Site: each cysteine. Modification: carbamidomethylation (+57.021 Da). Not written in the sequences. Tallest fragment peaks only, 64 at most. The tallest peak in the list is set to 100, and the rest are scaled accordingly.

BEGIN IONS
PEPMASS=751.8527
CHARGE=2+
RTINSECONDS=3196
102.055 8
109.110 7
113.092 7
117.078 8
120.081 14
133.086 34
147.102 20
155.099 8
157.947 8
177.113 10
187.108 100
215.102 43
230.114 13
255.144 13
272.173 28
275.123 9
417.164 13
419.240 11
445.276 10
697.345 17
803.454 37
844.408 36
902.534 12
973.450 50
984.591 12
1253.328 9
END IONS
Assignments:
mz,ion
102.06,Imm-E
120.08,Imm-F
187.11,a(2)
215.10,b(2)
255.14,y(2)-NH3
272.17,y(2)
417.16,b(4)
419.24,y(3)
697.35,y(5)
844.41,y(6)
973.45,y(7)
First choice: DVSDLEFFMFPR
Confidence in the match: 0.99
Modified residues: none; Elemental formula: C70H99N15O20S; Share of listed intensity explained: 62%; Residues whose order the peaks leave open: D1-V2, S3-D4, F8-M9, P11-R12

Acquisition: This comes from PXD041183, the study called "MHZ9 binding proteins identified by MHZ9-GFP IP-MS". Species: Oryza sativa. Sample details: material: etiolated seedlings; treatment: ethylene; dose: 10 μL/L; time: 8 h ethylene, 2-day-old seedlings; extract: GFP-Trap immunoprecipitation. The digestion used trypsin. Spectra were acquired on Q Exactive.